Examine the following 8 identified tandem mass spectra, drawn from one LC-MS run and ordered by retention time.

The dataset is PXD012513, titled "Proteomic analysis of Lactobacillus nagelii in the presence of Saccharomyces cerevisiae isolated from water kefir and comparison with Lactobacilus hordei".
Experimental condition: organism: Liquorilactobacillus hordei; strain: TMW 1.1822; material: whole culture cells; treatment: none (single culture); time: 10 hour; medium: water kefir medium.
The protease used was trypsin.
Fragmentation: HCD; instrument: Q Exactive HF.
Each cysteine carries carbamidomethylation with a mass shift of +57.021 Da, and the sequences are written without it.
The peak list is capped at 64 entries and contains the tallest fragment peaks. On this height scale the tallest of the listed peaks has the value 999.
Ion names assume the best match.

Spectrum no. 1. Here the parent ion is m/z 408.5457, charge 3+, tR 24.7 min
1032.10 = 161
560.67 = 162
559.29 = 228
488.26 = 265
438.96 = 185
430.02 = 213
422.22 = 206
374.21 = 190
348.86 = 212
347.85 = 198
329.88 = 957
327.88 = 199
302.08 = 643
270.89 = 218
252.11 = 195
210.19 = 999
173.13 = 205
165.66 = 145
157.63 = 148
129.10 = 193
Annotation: y3 +QAR = 374.21 | y4 +N = 488.26 | y5 +A = 559.29 | b2 +NH = 252.11 | b4 +IG = 422.22
Suggested sequence: NHIGVGSANQAR (high, 90%)
PTMs: none
Calculated mass: 1222.6167 Da
Intensity explained: 18%
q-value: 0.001
Protein match: Flagellar basal body rod protein FlgB (BSQ49_11030, A0A3S6QRG5)

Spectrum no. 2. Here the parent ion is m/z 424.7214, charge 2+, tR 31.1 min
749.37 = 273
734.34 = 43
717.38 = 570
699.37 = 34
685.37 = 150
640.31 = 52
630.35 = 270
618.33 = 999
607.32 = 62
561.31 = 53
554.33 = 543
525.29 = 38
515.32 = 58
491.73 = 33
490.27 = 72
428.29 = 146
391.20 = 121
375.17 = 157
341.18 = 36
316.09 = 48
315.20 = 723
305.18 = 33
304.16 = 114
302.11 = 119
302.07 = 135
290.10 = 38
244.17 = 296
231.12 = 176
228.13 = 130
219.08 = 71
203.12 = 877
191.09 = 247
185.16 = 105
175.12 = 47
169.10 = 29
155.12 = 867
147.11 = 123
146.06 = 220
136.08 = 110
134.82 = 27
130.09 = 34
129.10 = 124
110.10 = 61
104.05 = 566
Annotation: y1 +K = 147.11 | y2 +P = 244.17 | y3 +M[+15.9949] = 391.20 | y4 +V = 490.27 | y5 +A = 561.31 | y6 +G = 618.33 | y7 +M = 749.37 | b2 +VM = 231.12 | y1-H2O = 129.10 | y1-NH3 = 130.09 | y6-CH4SO = 554.33 | y7-CH4SO = 685.37 | a2 = 203.12 | int(GAV) = 228.13 | M immonium = 104.05
Suggested sequence: VMGAVM[+15.9949]PK (very high, 99%)
PTMs: oxidation on M6
Calculated mass: 847.4296 Da
Intensity explained: 50%
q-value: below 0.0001
Protein match: Aspartyl-tRNA amidotransferase (BSQ49_06545, A0A3Q8C9J4)

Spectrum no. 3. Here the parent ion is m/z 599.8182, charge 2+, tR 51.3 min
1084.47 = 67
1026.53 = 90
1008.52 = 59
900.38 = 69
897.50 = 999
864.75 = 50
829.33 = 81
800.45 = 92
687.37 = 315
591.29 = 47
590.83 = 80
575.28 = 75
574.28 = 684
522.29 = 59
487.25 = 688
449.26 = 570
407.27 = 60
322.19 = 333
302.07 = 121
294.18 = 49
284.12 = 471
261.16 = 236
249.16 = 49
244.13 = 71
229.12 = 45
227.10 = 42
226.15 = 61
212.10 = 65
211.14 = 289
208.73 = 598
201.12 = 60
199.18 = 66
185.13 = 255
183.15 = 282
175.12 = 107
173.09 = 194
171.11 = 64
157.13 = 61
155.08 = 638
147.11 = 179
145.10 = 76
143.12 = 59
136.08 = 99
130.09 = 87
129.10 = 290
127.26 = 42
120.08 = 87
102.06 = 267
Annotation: y1 +K = 147.11 | y2 +N = 261.16 | y4 +PE = 487.25 | y5 +S = 574.28 | y6 +L = 687.37 | y7 +L = 800.45 | y8 +P = 897.50 | y8++ = 449.26 | b2 +AT = 173.09 | y1-H2O = 129.10 | y1-NH3 = 130.09 | y2-NH3 = 244.13 | b2-H2O = 155.08 | b3-H2O = 284.12 | a2 = 145.10 | int(PL-CO) = 183.15 | int(LS) = 201.12 | int(PL) = 211.14 | int(EP) = 227.10 | E immonium = 102.06
Suggested sequence: ATEPLLSPENK (very high, 99%)
PTMs: none
Calculated mass: 1197.6241 Da
Intensity explained: 69%
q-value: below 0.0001
Protein match: Endonuclease MutS2 (mutS2, A0A3S6QP20)

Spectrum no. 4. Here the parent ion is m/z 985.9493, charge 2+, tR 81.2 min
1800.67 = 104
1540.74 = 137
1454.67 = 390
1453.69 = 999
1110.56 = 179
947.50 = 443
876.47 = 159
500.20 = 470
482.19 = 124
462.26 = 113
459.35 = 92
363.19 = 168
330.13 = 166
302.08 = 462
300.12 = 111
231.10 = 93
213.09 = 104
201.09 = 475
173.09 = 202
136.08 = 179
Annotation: y3 +TDK = 363.19 | y4 +V = 462.26 | y8 = 876.47 | y9 +A = 947.50 | y10 +Y = 1110.56 | y13 +PDM = 1453.69 | b2 +AE = 201.09 | b3 +E = 330.13 | b5-H2O = 500.20 | a2 = 173.09 | int(PD) = 213.09 | int(ET) = 231.10 | int(SPD) = 300.12 | Y immonium = 136.08
Suggested sequence: AEETSPDMYASVDLVTDK (very high, 99%)
PTMs: none
Calculated mass: 1969.8827 Da
Intensity explained: 75%
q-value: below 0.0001
Protein match: Ribosome hibernation promoting factor (hpf, A0A3Q8C8Y2)

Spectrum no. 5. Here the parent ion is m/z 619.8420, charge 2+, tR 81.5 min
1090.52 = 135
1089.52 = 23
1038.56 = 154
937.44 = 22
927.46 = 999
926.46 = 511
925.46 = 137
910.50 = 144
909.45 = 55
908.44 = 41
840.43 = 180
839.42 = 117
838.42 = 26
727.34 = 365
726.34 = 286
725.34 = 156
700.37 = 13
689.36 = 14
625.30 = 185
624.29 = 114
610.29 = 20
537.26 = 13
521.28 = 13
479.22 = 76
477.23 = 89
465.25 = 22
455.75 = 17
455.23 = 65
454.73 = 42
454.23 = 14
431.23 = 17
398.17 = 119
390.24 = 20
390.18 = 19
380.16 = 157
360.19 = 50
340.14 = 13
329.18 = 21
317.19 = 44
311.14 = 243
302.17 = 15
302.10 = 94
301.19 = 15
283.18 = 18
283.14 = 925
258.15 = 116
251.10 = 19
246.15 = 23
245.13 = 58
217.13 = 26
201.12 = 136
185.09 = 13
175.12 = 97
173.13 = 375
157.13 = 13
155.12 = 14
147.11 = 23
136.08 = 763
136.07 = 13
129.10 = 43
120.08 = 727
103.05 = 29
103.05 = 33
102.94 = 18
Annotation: y1 +K = 147.11 | y4 +SVG = 390.24 | y6 +FY = 700.37 | y8 +PL = 910.50 | y10 +GA = 1038.56 | b2 +TV = 201.12 | b3 +G = 258.15 | b4 +A = 329.18 | y1-H2O = 129.10 | a2 = 173.13 | a4 = 301.19 | int(FYS-H2O) = 380.16 | int(FYS) = 398.17 | F immonium = 120.08 | Y immonium = 136.08
Suggested sequence: TVGAPLFYSVGK (very high, 99%)
PTMs: none
Calculated mass: 1237.6707 Da
Intensity explained: 34%
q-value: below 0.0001

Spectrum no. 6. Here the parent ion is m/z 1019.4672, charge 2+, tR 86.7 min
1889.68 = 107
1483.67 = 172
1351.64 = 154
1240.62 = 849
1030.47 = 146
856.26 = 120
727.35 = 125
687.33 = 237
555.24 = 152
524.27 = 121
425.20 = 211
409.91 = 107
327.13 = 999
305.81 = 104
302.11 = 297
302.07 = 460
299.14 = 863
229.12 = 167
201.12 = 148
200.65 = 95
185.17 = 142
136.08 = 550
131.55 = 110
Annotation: y3 +YDK = 425.20 | y4 +V = 524.27 | y5 +Y = 687.33 | y8 +VED = 1030.47 | y10 +PI = 1240.62 | y12 +DQ = 1483.67 | b2 +YY = 327.13 | b4 +VE = 555.24 | y11-NH3 = 1351.64 | a2 = 299.14 | int(VE-CO) = 201.12 | int(VE) = 229.12 | Y immonium = 136.08
Suggested sequence: YYVEDQPIVEDYVYDK (high, 90%)
PTMs: none
Calculated mass: 2036.9255 Da
Intensity explained: 74%
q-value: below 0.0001
Protein match: DNA ligase (ligA, A0A3S6QMN4)

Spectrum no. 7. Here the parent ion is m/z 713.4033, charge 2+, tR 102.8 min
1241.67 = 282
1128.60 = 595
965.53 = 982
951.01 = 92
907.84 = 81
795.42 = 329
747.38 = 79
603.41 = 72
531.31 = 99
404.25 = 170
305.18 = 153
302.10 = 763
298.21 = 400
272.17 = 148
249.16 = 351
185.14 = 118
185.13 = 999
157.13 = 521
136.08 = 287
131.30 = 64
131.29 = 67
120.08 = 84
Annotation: y3 +ASK = 305.18 | y4 +V = 404.25 | y7 +DYL = 795.42 | y9 +GI = 965.53 | y10 +Y = 1128.60 | y11 +L = 1241.67 | b2 +IA = 185.13 | b3 +L = 298.21 | a2 = 157.13 | Y immonium = 136.08
Suggested sequence: IALYGIDYLVASK (very high, 99%)
PTMs: none
Calculated mass: 1424.7915 Da
Intensity explained: 70%
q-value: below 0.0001
Protein match: Formate acetyltransferase (BSQ49_04050, A0A3Q8CXB3)

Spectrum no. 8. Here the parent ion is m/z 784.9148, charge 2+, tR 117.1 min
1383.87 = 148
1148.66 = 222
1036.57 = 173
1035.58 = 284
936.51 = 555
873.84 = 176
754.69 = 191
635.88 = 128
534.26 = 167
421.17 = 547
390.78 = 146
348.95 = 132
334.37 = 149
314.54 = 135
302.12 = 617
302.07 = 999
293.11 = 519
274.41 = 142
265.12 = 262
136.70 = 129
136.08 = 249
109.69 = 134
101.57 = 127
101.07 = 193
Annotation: y8 = 936.51 | y9 +V = 1035.58 | y10 +L = 1148.66 | b2 +YE = 293.11 | b3 +Q = 421.17 | b4 +L = 534.26 | a2 = 265.12 | Q immonium = 101.07 | Y immonium = 136.08
Suggested sequence: YEQLVSEFAELIK (high, 90%)
PTMs: none
Calculated mass: 1567.8134 Da
Intensity explained: 46%
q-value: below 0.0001
Protein match: tRNA threonylcarbamoyladenosine biosynthesis protein TsaE (BSQ49_03230, A0A3Q8CLH8)